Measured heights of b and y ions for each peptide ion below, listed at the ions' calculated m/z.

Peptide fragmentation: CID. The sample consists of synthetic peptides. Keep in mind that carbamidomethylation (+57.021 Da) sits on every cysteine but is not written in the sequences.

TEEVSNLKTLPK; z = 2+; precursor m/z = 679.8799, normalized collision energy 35
231.098, 170 (b2) / 244.166, 280 (y2) / 350.242, 10 (y6++) / 357.250, 140 (y3) / 360.140, 290 (b3) /
407.263, 30 (y7++) / 450.779, 30 (y8++) / 458.297, 300 (y4) / 459.209, 210 (b4) / 500.314, 50 (y9++) /
501.759, 60 (b9++) / 546.241, 80 (b5) / 558.301, 60 (b10++) / 564.835, 380 (y10++) / 586.392, 50 (y5) /
606.827, 30 (b11++) / 629.356, 50 (y11++) / 660.284, 40 (b6) / 699.476, 10 (y6) / 773.368, 20 (b7) /
813.519, 280 (y7) / 900.551, 999 (y8) / 901.463, 430 (b8) / 999.620, 300 (y9) / 1002.510, 120 (b9) /
1115.594, 410 (b10) / 1128.662, 250 (y10) / 1212.647, 60 (b11)

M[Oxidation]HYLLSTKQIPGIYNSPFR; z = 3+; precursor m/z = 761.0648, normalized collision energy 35
285.102, 56 (b2) / 322.187, 22 (y2) / 337.670, 11 (b5++) / 381.186, 11 (b6++) / 392.193, 11 (y6++) /
419.240, 45 (y3) / 431.710, 22 (b7++) / 448.165, 90 (b3) / 477.246, 11 (y8++) / 495.758, 22 (b8++) /
506.272, 56 (y4) / 525.772, 629 (y9++) / 559.787, 157 (b9++) / 561.249, 112 (b4) / 582.314, 67 (y10++) /
616.329, 674 (b10++) / 620.315, 79 (y5) / 646.343, 90 (y11++) / 664.855, 123 (b11++) / 674.333, 225 (b5) /
693.366, 67 (b12++) / 710.391, 79 (y12++) / 749.908, 202 (b13++) / 783.378, 180 (y6) / 804.431, 180 (y14++) /
831.440, 79 (b14++) / 860.973, 123 (y15++) / 862.413, 112 (b7) / 888.461, 79 (b15++) / 896.462, 79 (y7) /
917.515, 191 (y16++) / 931.977, 45 (b16++) / 953.484, 123 (y8) / 980.503, 22 (b17++) / 990.508, 168 (b8) /
999.046, 337 (y17++) / 1050.537, 999 (y9) / 1054.038, 22 (b18++) / 1067.576, 112 (y18++) / 1118.566, 67 (b9) /
1163.621, 56 (y10) / 1231.650, 236 (b10) / 1291.679, 22 (y11) / 1328.703, 11 (b11)

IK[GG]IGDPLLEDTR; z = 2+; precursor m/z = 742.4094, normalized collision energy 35
276.167, 190 (y2) / 356.229, 290 (b2) / 369.711, 40 (b6++) / 373.706, 30 (y6++) / 391.194, 70 (y3) /
422.232, 20 (y7++) / 426.253, 20 (b7++) / 469.313, 190 (b3) / 482.795, 90 (b8++) / 508.256, 60 (y9++) /
520.236, 100 (y4) / 526.335, 100 (b4) / 547.316, 30 (b9++) / 564.798, 30 (y10++) / 604.830, 80 (b10++) /
633.320, 100 (y5) / 641.362, 360 (b5) / 655.354, 90 (b11++) / 685.867, 999 (y11++) / 843.457, 589 (y7) /
851.499, 80 (b7) / 958.484, 90 (y8) / 964.583, 110 (b8) / 1015.505, 390 (y9) / 1093.625, 80 (b9) /
1128.589, 539 (y10) / 1208.652, 160 (b10) / 1309.700, 40 (b11)

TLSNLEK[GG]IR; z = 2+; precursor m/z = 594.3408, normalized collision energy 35
175.119, 70 (y1) / 215.139, 150 (b2) / 288.203, 170 (y2) / 302.171, 40 (b3) / 386.737, 30 (y5++) /
416.214, 50 (b4) / 443.759, 50 (y6++) / 487.275, 999 (y7++) / 507.285, 10 (b8++) / 529.298, 190 (b5) /
530.341, 310 (y3) / 543.817, 80 (y8++) / 658.341, 40 (b6) / 659.383, 589 (y4) / 772.468, 190 (y5) /
886.510, 180 (y6) / 900.479, 110 (b7) / 973.543, 589 (y7) / 1013.563, 190 (b8)

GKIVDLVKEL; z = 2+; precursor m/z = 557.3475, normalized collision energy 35
186.124, 420 (b2) / 261.145, 100 (y2) / 299.208, 360 (b3) / 313.697, 40 (b6++) / 389.239, 659 (y3) /
398.276, 500 (b4) / 408.247, 20 (y7++) / 427.279, 140 (b8++) / 464.789, 40 (y8++) / 488.308, 320 (y4) /
491.800, 999 (b9++) / 513.303, 679 (b5) / 528.837, 220 (y9++) / 601.392, 519 (y5) / 626.387, 260 (b6) /
716.419, 719 (y6) / 725.456, 899 (b7) / 815.487, 879 (y7) / 853.551, 519 (b8) / 928.571, 759 (y8) /
982.593, 60 (b9)

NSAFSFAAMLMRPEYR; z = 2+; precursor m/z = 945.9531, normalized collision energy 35
273.119, 12 (b3) / 338.182, 573 (y2) / 420.188, 12 (b4) / 548.276, 49 (y8++) / 564.278, 426 (y4) /
583.794, 49 (y9++) / 619.313, 85 (y10++) / 654.288, 24 (b6) / 664.318, 37 (b12++) / 692.847, 73 (y11++) /
712.844, 73 (b13++) / 720.379, 73 (y5) / 725.325, 12 (b7) / 736.363, 49 (y12++) / 796.362, 37 (b8) /
809.897, 61 (y13++) / 845.416, 183 (y14++) / 851.419, 85 (y6) / 888.932, 85 (y15++) / 927.403, 73 (b9) /
964.503, 37 (y7) / 1040.487, 49 (b10) / 1095.544, 61 (y8) / 1166.581, 73 (y9) / 1171.527, 24 (b11) /
1237.618, 61 (y10) / 1327.629, 390 (b12) / 1384.686, 24 (y11) / 1424.681, 24 (b13) / 1471.719, 24 (y12) /
1553.724, 999 (b14) / 1689.824, 37 (y14) / 1716.787, 183 (b15)

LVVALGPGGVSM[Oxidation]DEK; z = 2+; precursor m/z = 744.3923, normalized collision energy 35
276.155, 20 (y2) / 312.228, 50 (b3) / 383.265, 140 (b4) / 391.182, 20 (y3) / 468.211, 90 (y9++) /
496.349, 230 (b5) / 538.218, 40 (y4) / 553.371, 300 (b6) / 588.782, 110 (y12++) / 625.250, 180 (y5) /
638.316, 330 (y13++) / 650.424, 60 (b7) / 687.850, 60 (y14++) / 707.445, 120 (b8) / 724.318, 160 (y6) /
764.466, 40 (b9) / 781.340, 80 (y7) / 838.361, 70 (y8) / 863.535, 140 (b10) / 935.414, 889 (y9) /
950.567, 30 (b11) / 992.435, 999 (y10) / 1097.602, 30 (b12) / 1105.519, 190 (y11) / 1176.557, 130 (y12) /
1212.629, 40 (b13) / 1275.625, 30 (y13) / 1341.672, 60 (b14)

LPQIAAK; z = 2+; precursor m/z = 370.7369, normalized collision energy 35
147.113, 40 (y1) / 211.144, 80 (b2) / 218.150, 30 (y2) / 265.668, 40 (y5++) / 289.187, 20 (y3) /
314.195, 999 (y6++) / 339.203, 30 (b3) / 402.271, 60 (y4) / 452.287, 30 (b4) / 523.324, 20 (b5) /
530.330, 250 (y5) / 594.361, 30 (b6) / 627.382, 320 (y6)

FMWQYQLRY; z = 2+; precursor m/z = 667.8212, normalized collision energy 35
279.116, 130 (b2) / 338.182, 230 (y2) / 451.266, 220 (y3) / 465.195, 110 (b3) / 528.767, 739 (y7++) /
577.284, 999 (b8++) / 579.325, 280 (y4) / 593.254, 130 (b4) / 594.287, 70 (y8++) / 742.388, 559 (y5) /
756.317, 110 (b5) / 870.447, 340 (y6) / 884.376, 100 (b6) / 997.460, 140 (b7) / 1056.526, 529 (y7) /
1153.561, 40 (b8) / 1187.567, 10 (y8)

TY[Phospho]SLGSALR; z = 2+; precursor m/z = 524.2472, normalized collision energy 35
175.119, 50 (y1) / 288.203, 70 (y2) / 345.085, 599 (b2) / 359.240, 130 (y3) / 432.117, 250 (b3) /
446.272, 160 (y4) / 473.723, 10 (y8++) / 503.294, 779 (y5) / 545.201, 120 (b4) / 602.222, 30 (b5) /
616.378, 210 (y6) / 689.254, 20 (b6) / 703.410, 999 (y7) / 760.291, 20 (b7) / 873.375, 30 (b8) /
946.439, 40 (y8)

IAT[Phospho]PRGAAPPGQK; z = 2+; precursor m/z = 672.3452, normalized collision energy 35
366.142, 30 (b3) / 429.246, 30 (y4) / 489.778, 999 (y10++) / 526.298, 180 (y5) / 580.285, 220 (y11++) /
597.336, 30 (y6) / 599.292, 20 (b12++) / 615.803, 20 (y12++) / 619.296, 40 (b5) / 725.394, 40 (y8) /
747.355, 20 (b7) / 818.392, 120 (b8) / 915.445, 10 (b9) / 978.548, 70 (y10) / 1197.578, 20 (b12)

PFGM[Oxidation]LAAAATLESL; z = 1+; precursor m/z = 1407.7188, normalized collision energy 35
449.185, 81 (b4) / 562.308, 203 (y5) / 633.345, 270 (y6) / 704.383, 419 (y7) / 775.420, 661 (y8) /
846.457, 918 (y9) / 947.466, 364 (b10) / 959.541, 81 (y10) / 1060.550, 391 (b11) / 1106.576, 40 (y11) /
1163.598, 162 (y12) / 1189.592, 904 (b12) / 1276.624, 999 (b13)